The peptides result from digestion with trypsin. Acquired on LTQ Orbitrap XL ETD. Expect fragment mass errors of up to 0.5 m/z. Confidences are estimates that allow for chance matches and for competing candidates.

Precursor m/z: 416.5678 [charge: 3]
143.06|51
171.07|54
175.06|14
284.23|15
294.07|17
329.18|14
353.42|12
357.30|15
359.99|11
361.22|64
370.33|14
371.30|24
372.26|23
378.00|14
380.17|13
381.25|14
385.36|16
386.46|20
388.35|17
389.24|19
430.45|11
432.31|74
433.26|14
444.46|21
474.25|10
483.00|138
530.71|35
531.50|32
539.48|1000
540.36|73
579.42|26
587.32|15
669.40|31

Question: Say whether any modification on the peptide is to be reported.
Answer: None to report.

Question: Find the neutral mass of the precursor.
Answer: Applying (m/z − 1.00728) × 3 yields 1246.682 Da.

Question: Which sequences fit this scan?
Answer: GLIKEQFAWR
Assignment confidence: confident
Alternative assignments: none in contention

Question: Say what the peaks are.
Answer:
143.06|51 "a2"
171.07|54 "b2"
175.06|14 "?"
284.23|15 "?"
294.07|17 "?"
329.18|14 "?"
353.42|12 "?"
357.30|15 "?"
359.99|11 "?"
361.22|64 "y2"
370.33|14 "?"
371.30|24 "?"
372.26|23 "?"
378.00|14 "?"
380.17|13 "?"
381.25|14 "?"
385.36|16 "?"
386.46|20 "?"
388.35|17 "?"
389.24|19 "?"
430.45|11 "?"
432.31|74 "y3"
433.26|14 "y3 isotope"
444.46|21 "b8++"
474.25|10 "?"
483.00|138 "y7++"
530.71|35 "?"
531.50|32 "?"
539.48|1000 "y8++"
540.36|73 "?"
579.42|26 "y4"
587.32|15 "?"
669.40|31 "b6"

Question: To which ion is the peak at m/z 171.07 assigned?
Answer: m/z: 171.07 | Ion: b2 | Description: the first 2 residues (GL), charge 1+